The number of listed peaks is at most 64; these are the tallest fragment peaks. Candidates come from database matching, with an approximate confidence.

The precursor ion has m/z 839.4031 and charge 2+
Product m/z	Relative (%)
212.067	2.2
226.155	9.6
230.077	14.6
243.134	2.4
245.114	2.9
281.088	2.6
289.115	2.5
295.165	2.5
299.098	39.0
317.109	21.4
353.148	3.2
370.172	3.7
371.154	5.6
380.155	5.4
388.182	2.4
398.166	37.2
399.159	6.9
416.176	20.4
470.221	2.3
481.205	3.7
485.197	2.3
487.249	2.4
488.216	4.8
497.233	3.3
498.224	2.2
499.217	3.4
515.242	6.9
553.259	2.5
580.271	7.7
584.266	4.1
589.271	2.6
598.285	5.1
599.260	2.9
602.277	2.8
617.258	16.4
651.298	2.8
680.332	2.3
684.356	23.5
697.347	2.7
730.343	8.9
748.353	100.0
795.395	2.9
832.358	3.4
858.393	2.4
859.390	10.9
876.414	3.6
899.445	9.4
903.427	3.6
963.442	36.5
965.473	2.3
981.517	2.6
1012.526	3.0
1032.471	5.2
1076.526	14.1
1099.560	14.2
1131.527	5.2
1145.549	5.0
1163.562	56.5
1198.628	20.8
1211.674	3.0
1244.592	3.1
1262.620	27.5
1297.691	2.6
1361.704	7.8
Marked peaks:
748.353,y(6)
1163.562,y(10)
299.098,b(3)-H2O
398.166,b(4)-H2O
963.442,y(8)
1262.620,y(11)
684.356,y(6)-CH4SO
317.109,b(3)
1198.628,y(11)-CH4SO
416.176,b(4)
617.258,int(PKM[+15.9949]DE)
230.077,b(2)
1099.560,y(10)-CH4SO
1076.526,y(9)
859.390,y(7)-NH3
226.155,int(PK)
899.445,y(8)-CH4SO
730.343,y(6)-H2O
1361.704,y(12)
515.242,b(5)
1145.549,y(10)-H2O
488.216,int(PKM[+15.9949]D)
584.266,b(6)-H2O
876.414,y(7)
497.233,b(5)-H2O
1012.526,y(9)-CH4SO
651.298,y(5)
602.277,b(6)
697.347,b(7)-H2O
1297.691,y(12)-CH4SO
289.115,a(3)
243.134,y(2)-H2O
388.182,a(4)
487.249,a(5)
858.393,y(7)-H2O
498.224,b(5)-NH3
212.067,b(2)-H2O
Proposed sequence: DNSVVSLSQPKM[+15.9949]DEL [99%]
Chemical formula: C69H116N18O28S
Calculated monoisotopic mass: 1676.7927 Da
Source protein: Transitional endoplasmic reticulum ATPase (VCP, P55072)
Residues the ladder does not order: D1-N2, K11-L15

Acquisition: The material is from Homo sapiens. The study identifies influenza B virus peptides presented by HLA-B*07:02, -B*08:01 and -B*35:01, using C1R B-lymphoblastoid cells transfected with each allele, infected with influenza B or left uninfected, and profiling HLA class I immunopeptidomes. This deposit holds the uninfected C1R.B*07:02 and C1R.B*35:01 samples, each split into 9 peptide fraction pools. Sample conditions: strain: C1R.B*07:02; material: B-lymphoblastoid cells; genotype: transfected with HLA-B*07:02; treatment: uninfected; extract: HLA class I peptides immunopurified with W6/32 antibody; fraction: pool 9. Measurement was carried out with no protease digestion. MS/MS acquired on Q Exactive.